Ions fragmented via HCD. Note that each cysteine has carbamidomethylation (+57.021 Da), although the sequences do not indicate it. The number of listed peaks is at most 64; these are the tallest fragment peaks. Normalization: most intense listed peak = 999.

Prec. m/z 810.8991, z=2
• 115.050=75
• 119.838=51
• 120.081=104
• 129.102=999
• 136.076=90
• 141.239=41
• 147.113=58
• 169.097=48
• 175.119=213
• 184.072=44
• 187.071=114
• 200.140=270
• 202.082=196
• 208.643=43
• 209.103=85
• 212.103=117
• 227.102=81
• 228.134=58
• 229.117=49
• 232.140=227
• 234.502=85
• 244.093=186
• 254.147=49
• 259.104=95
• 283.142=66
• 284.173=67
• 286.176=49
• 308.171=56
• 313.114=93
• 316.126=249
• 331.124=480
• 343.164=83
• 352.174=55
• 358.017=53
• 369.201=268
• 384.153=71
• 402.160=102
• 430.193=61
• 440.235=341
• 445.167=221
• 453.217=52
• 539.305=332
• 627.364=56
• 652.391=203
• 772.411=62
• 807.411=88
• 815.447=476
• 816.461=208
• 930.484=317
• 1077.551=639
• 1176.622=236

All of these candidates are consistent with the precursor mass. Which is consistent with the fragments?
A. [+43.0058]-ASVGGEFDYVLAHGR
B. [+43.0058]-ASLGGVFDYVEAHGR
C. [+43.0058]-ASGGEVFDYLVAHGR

C
For the b and y ions, the match counts are 10 for A, 6 for B and 15 for C.

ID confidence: very likely
Assigned peaks: y1+ 175.119, y2+ 232.140, y3+ 369.201, y4+ 440.235, y5+ 539.305, y6+ 652.391, y7+ 815.447, y8+ 930.484, y9+ 1077.551, y10+ 1176.622, b1+ 115.050, b2+ 202.082, b3+ 259.104, b4+ 316.126, b5+ 445.167, y3-NH3+ 352.174, b2-H2O+ 184.072, internal-GE 187.071, internal-AH 209.103, internal-EV 229.117, internal-GGE 244.093, internal-VAH 308.171, internal-SGGE 331.124, internal-GGEV 343.164, F immonium 120.081, Y immonium 136.076